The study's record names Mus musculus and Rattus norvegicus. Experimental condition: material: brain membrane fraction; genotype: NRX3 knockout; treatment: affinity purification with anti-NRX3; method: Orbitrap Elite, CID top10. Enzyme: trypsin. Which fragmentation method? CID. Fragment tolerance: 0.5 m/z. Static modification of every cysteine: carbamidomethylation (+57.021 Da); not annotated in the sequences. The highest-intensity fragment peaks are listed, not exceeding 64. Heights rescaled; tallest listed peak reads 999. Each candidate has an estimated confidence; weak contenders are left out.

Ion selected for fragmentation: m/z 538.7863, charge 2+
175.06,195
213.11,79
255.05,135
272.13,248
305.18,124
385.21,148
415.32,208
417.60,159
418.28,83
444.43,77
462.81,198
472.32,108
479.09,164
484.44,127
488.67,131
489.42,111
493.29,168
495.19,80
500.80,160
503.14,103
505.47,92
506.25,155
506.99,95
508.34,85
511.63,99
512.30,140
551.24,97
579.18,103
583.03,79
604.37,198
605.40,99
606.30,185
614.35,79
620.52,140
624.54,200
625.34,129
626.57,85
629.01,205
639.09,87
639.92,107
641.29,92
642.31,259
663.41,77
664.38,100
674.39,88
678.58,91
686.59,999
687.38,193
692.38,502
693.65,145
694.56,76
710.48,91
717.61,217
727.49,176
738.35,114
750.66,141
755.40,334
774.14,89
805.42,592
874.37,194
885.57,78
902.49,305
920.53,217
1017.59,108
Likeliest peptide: RDIPCIFR
Estimated probability: 0.99
Modifications: only the fixed ones
Formula: C47H77N15O12S
Precursor mass error: -1.5 ppm
Share of listed intensity explained: 32%
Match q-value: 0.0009
What each peak is: 175.06 (y1) | 255.05 (b2-NH3) | 272.13 (b2) | 305.18 (y2-NH3) | 385.21 (b3) | 418.28 (y3-NH3) | 614.35 (a5) | 642.31 (b5) | 692.38 (y5) | 738.35 (b6-NH3) | 755.40 (b6) | 805.42 (y6) | 885.57 (b7-NH3) | 902.49 (b7) | 920.53 (y7)